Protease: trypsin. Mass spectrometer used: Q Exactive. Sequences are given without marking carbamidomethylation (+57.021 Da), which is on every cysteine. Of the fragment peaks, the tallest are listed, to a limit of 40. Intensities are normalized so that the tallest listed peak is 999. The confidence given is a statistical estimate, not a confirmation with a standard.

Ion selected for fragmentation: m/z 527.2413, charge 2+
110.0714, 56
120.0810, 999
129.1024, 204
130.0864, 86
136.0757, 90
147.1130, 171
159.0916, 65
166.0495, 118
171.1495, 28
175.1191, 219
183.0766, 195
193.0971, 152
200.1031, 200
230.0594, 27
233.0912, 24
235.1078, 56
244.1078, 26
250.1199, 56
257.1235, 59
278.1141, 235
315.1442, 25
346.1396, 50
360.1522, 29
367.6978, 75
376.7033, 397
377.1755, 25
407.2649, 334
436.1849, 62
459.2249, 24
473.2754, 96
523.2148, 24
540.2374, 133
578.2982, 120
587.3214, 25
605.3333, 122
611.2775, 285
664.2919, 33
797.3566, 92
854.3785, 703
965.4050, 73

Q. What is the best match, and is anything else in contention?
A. AQGWAYSDR (firm)

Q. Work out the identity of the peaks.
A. 136.0757 is imm Y, 159.0916 is imm W, 175.1191 is y(1), 183.0766 is b(2)-NH3, 200.1031 is b(2), 257.1235 is b(3), 315.1442 is int GWA, 360.1522 is y(3)-NH3, 377.1755 is y(3), 523.2148 is y(4)-NH3, 540.2374 is y(4), 611.2775 is y(5), 797.3566 is y(6), 854.3785 is y(7), 965.4050 is y(8)-NH3